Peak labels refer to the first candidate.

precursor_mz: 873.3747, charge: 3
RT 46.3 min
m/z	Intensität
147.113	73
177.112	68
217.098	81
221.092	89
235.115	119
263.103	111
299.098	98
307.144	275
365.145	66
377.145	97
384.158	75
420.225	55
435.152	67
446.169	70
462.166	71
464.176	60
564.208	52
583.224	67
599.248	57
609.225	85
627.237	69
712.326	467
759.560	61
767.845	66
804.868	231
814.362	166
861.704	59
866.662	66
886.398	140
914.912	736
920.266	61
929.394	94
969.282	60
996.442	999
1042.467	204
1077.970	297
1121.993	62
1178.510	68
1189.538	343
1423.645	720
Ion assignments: 147.113 y1, 307.144 y2, 420.225 y3, 814.362 y6, 1042.467 y8, 1189.538 y9, 1423.645 y11, 712.326 y11++, 804.868 y13++, 886.398 y14++, 914.912 y15++, 996.442 y16++, 1077.970 y17++, 1178.510 y19++, 263.103 b2, 377.145 b3, 464.176 b4, 627.237 b5, 767.845 y12-NH3++, 446.169 b4-H2O, 609.225 b5-H2O, 599.248 a5, 221.092 internal-YG, 365.145 internal-NSY
Proposed sequence: FDNSYYGYGQPHFLDSC[Carbamidomethyl]FLC[Carbamidomethyl]K (99%)
Modified residues: carbamidomethylation on C17 and carbamidomethylation on C20 | Chemical formula: C120H160N28O35S2 | Precursor error: -0.7 ppm | Cleavages seen: 14 of 20 | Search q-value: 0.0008 | Stretches of unproven order: F1-D2, G9-Q10, P11-H12, L14-D15, S16-F18

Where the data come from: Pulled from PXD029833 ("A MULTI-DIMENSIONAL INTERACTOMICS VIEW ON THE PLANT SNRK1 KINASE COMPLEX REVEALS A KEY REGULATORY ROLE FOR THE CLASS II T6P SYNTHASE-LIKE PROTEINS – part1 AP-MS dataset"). Organism of origin: Arabidopsis thaliana. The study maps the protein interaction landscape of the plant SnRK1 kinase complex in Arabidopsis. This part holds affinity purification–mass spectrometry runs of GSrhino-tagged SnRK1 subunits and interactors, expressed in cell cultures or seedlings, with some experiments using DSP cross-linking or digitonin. Digested with trypsin.